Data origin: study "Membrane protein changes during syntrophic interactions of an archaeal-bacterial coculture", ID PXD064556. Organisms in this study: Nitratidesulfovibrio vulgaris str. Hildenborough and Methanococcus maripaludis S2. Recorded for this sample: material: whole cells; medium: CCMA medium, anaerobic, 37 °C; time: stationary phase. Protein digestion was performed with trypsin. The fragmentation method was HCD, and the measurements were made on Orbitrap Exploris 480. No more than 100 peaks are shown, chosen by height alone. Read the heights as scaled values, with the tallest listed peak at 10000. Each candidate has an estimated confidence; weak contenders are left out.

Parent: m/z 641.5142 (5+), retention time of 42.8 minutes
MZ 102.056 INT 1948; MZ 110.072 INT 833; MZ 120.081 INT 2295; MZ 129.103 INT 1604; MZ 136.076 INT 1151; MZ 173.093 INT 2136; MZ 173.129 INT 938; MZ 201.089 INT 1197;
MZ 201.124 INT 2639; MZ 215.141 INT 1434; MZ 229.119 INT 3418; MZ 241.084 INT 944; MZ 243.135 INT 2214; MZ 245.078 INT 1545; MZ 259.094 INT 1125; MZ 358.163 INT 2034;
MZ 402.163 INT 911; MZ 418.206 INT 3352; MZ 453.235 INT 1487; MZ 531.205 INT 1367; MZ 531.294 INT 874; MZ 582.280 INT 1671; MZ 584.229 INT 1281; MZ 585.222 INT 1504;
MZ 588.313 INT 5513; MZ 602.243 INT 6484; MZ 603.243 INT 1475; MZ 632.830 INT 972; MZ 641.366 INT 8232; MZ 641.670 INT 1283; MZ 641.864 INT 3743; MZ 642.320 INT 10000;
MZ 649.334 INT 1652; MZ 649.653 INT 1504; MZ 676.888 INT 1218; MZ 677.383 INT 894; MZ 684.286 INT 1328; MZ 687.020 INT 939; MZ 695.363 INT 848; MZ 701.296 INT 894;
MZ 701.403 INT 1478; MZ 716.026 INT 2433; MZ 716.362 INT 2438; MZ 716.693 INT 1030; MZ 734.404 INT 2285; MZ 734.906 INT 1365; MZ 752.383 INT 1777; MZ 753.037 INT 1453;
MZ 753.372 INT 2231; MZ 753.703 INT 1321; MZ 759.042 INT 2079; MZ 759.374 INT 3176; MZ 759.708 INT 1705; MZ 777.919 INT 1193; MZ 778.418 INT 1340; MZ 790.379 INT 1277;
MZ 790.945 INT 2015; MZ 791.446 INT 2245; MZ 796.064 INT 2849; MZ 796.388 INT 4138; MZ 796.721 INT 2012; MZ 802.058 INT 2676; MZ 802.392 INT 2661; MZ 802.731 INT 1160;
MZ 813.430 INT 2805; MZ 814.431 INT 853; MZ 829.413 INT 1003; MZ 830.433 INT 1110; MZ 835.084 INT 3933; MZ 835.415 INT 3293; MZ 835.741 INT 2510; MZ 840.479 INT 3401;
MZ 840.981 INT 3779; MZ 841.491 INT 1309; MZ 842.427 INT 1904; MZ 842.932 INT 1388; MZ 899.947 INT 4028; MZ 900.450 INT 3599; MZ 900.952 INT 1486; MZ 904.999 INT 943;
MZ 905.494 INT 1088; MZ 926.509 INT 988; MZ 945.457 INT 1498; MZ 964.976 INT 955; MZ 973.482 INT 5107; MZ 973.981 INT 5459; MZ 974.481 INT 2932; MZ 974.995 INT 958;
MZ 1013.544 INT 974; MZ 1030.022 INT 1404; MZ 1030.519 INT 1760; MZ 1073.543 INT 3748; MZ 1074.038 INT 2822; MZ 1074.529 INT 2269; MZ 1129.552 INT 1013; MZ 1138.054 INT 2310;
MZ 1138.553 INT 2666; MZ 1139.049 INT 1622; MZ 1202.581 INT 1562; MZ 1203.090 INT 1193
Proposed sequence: AEDTNAVVEESLFDEFKEHSISEFFRK [confident]
Modifications: none
Formula: C143H211N35O49
Monoisotopic mass: 3202.5095 Da
Backbone bonds with an ion: 15 of 26
Observed mass: 3202.535 Da
Residues whose order the peaks leave open: A1-E2, D3-N5, F16-H19, S22-K27
Peak annotations: [(102.056, "imm. E"), (110.072, "imm. H"), (120.081, "imm. F"), (129.103, "y1-H2O"), (173.093, "a2"), (173.129, "SL-CO internal"), (201.089, "b2"), (201.124, "SL internal"), (229.119, "VE internal"), (241.084, "EE-H2O internal"), (245.078, "ED internal"), (259.094, "EE internal"), (358.163, "VEE internal"), (402.163, "DTNA internal"), (531.205, "b5"), (584.229, "b6-H2O"), (585.222, "b6-NH3"), (602.243, "b6"), (603.243, "b6 iso1"), (649.334, "y15^3"), (684.286, "b7-NH3"), (687.020, "y16^3"), (695.363, "y11-H2O^2"), (716.026, "y17^3"), (716.362, "y17^3 iso1"), (716.693, "y17^3 iso2"), (759.042, "y18^3"), (759.374, "y18^3 iso1"), (759.708, "y18^3 iso2"), (777.919, "y12^2"), (778.418, "y12^2 iso1"), (796.388, "y6-NH3"), (802.058, "y19^3"), (802.392, "y19^3 iso1"), (802.731, "y19^3 iso2"), (813.430, "y6"), (814.431, "y6 iso1"), (835.084, "y20^3"), (835.415, "y20^3 iso1"), (842.427, "y13^2"), (842.932, "y13^2 iso1"), (899.947, "y14^2"), (900.450, "y14^2 iso1"), (900.952, "y14^2 iso2"), (926.509, "y7"), (964.976, "y15-NH3^2"), (973.482, "y15^2"), (973.981, "y15^2 iso1"), (974.481, "y15^2 iso2"), (1013.544, "y8"), (1030.022, "y16^2"), (1030.519, "y16^2 iso1"), (1073.543, "y17^2"), (1074.038, "y17^2 iso1"), (1129.552, "y18-NH3^2"), (1138.054, "y18^2"), (1138.553, "y18^2 iso1"), (1139.049, "y18^2 iso2"), (1202.581, "y19^2"), (1203.090, "y19^2 iso1")]